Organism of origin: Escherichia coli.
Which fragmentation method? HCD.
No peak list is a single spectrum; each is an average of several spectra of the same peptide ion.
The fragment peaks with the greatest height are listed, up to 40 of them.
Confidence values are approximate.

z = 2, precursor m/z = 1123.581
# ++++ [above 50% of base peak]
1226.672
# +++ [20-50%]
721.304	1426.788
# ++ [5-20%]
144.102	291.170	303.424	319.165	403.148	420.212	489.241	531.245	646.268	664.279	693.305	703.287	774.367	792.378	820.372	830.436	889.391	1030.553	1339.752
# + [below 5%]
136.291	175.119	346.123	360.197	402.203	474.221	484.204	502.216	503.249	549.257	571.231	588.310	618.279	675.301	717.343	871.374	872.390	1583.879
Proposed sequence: (+58.01)-IFTEDGVSIPVTVIEVEANR (prob. 99%)
Formula: C99H160N24O35
Monoisotopic mass: 2245.1478 Da
Intensity explained: 86%
Protein match: Large ribosomal subunit protein uL3 (rplC, P60438)
Location: 14-33
Stretches of unproven order: I1-F2, P10-V11, T12-V13, I14-E15, A18-N19
Matched peaks: 175.119 -> y1, 360.197 -> y3, 489.241 -> y4, 588.310 -> y5, 830.436 -> y7, 1030.553 -> y9, 1226.672 -> y11, 1339.752 -> y12, 1426.788 -> y13, 319.165 -> b2, 420.212 -> b3, 549.257 -> b4, 664.279 -> b5, 721.304 -> b6, 820.372 -> b7, 402.203 -> b3-H2O, 531.245 -> b4-H2O, 646.268 -> b5-H2O, 703.287 -> b6-H2O, 889.391 -> b8-H2O, 144.102 -> a1, 291.170 -> a2, 693.305 -> a6, 792.378 -> a7, 346.123 -> int TED, 403.148 -> int TEDG